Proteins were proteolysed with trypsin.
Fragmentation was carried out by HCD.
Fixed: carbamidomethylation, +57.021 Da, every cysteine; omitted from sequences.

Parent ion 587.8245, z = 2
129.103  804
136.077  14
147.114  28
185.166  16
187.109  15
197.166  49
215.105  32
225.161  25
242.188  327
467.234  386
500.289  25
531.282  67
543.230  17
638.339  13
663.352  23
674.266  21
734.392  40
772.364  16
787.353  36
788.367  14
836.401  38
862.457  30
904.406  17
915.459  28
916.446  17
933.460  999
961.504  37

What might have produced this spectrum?
LKPGQMEMLK
Confidence in the match: 99%
Runners-up: none

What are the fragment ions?
147.114 y1
836.401 y7
933.460 y8
467.234 y8++
531.282 y9++
242.188 b2
129.103 y1-H2O
225.161 b2-NH3
638.339 b6-NH3
543.230 internal PGQME
674.266 internal PGQMEM

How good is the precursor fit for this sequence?
That is an error of +8.0 ppm, since the calculated m/z is 587.8198.